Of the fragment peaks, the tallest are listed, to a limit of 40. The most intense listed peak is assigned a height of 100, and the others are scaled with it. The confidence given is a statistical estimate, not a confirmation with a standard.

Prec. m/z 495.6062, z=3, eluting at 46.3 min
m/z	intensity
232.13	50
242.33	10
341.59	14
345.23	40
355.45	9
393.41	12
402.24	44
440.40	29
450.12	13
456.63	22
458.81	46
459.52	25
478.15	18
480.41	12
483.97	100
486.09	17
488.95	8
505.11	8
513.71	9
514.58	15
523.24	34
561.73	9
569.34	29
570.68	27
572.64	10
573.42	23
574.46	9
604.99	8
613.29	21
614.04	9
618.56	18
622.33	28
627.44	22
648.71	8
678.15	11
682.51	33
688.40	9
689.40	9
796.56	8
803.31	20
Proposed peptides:
1. IKVVELN(+0.98)DNNIGR (45%)
2. IKVVELNDN(+0.98)NIGR (40%)
3. IKVVELNDNN(+0.98)IGR (5%)
The site of the modification is ambiguous.
Species: Bacteroides thetaiotaomicron
Precursor neutral mass: 1483.797 Da
Ions assigned (best match): y2 at 232.13; b2 at 242.33; y3 at 345.23; y7(2+) at 402.24; b4 at 440.40; y8(2+) at 458.81; b9(2+) at 513.71; y9(2+) at 523.24; b5 at 569.34; y5 at 573.42; y5 isotope at 574.46; b11-H2O(2+) at 618.56; y11(2+) at 622.33; b11(2+) at 627.44; b6 at 682.51; y6 at 688.40; y7 at 803.31

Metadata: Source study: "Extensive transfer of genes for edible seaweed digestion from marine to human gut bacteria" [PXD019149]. The biological source of the sample is Bacteroides thetaiotaomicron. Experimental condition: strain: 3731. Peptides were produced with trypsin as the protease. The mass spectrometer used was LTQ Orbitrap Classic, with CID as the fragmentation method. Expect fragment mass errors of up to 0.5 m/z.